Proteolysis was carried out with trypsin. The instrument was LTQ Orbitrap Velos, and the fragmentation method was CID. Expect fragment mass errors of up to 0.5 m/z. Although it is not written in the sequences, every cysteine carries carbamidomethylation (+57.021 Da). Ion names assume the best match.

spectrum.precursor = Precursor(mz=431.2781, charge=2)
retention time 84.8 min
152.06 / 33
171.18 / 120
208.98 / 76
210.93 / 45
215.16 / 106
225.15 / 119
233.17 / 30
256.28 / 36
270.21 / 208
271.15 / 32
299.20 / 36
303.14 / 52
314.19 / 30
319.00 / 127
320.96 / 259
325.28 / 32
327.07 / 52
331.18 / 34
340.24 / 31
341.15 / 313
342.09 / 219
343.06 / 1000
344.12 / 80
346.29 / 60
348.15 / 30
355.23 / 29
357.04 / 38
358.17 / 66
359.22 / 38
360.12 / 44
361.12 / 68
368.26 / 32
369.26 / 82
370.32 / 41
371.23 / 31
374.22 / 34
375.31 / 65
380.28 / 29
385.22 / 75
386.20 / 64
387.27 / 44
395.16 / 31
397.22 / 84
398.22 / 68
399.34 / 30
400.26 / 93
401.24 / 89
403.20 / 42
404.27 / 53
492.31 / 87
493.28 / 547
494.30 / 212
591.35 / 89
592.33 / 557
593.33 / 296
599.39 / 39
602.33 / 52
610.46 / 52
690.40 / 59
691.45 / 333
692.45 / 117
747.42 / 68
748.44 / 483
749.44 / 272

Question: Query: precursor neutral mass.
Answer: Evaluating 2 × (m/z − 1.00728) gives 860.542 Da.

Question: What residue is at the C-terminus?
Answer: The residue is lysine (K).

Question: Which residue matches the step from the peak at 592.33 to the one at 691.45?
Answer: Gap 99.12: valine (V), residue mass 99.07.

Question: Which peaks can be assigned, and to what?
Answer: 493.28 -> y4, 592.33 -> y5 +V, 691.45 -> y6 +V, 748.44 -> y7 +G, 171.18 -> b2 +IG, 270.21 -> b3 +V, 369.26 -> b4 +V, 233.17 -> y2-NH3, 494.30 -> y4 13C, 692.45 -> y6 13C, 749.44 -> y7 13C

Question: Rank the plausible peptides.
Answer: IGVVGWVK[Label:2H(4)] (confidence 0.95)

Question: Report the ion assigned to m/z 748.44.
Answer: The peak at m/z 748.44 is y7: the last 7 residues (GVVGWVK), charge 1+.

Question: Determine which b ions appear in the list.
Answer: b2, b3 and b4.

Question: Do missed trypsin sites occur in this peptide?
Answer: Missed sites: 0.

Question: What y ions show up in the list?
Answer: y4, y5, y6 and y7.